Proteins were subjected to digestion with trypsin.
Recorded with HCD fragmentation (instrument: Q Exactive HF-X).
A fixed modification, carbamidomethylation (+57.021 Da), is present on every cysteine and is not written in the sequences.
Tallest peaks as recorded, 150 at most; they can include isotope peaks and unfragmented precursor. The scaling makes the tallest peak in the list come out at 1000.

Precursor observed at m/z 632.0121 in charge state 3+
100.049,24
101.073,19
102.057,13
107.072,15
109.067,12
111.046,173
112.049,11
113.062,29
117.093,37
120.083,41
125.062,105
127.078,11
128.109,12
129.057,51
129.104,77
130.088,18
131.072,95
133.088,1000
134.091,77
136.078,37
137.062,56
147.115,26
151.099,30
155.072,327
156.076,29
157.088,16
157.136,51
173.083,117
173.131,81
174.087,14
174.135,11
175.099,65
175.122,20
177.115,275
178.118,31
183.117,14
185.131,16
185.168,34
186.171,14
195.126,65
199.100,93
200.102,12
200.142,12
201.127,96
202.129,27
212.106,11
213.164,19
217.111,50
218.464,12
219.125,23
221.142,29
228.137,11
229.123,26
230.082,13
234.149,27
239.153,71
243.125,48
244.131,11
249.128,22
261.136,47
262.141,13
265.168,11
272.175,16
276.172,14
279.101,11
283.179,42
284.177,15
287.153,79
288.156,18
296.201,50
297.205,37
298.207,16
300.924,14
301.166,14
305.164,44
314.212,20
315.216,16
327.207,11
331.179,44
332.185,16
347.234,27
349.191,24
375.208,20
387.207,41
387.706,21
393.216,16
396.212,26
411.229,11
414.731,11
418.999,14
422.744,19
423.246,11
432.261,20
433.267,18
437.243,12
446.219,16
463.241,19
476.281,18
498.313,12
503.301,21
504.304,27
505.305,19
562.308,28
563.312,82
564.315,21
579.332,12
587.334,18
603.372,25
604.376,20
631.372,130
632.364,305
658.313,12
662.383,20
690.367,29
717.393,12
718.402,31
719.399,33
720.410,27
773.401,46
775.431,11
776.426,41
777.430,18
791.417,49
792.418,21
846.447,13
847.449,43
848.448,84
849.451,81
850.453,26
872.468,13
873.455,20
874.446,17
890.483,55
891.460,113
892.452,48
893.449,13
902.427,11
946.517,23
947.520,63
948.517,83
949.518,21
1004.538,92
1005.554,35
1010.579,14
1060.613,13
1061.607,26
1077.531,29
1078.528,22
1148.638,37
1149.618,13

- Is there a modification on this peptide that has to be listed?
  No, nothing to report.

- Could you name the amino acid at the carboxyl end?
  It is lysine (K).

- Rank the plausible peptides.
  KYGNVQTVIDNVSELSK
Conf.: 99%
Other candidates: none found

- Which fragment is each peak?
  147.115 is y1, 234.149 is y2, 347.234 is y3, 476.281 is y4, 563.312 is y5, 662.383 is y6, 776.426 is y7, 891.460 is y8, 1004.538 is y9, 349.191 is b3, 175.099 is b3^2+, 463.241 is b4, 562.308 is b5, 690.367 is b6, 791.417 is b7, 396.212 is b7^2+, 890.483 is b8, 874.446 is b16^2+, 129.104 is y1-H2O, 130.088 is y1-NH3, 331.179 is b3-H2O, 773.401 is b7-H2O, 387.207 is b7-H2O^2+, 872.468 is b8-H2O, 873.455 is b8-NH3, 101.073 is imm Q, 102.057 is imm E, 136.078 is imm Y, 332.185 is b3-H2O isotope, 387.706 is b7-H2O^2+ isotope, 564.315 is y5 isotope, 777.430 is y7 isotope, 792.418 is b7 isotope

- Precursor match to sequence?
  The calculated m/z comes out at 632.0021, for an error of +15.9 ppm.

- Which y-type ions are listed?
  y1, y2, y3, y4, y5, y6, y7, y8 and y9.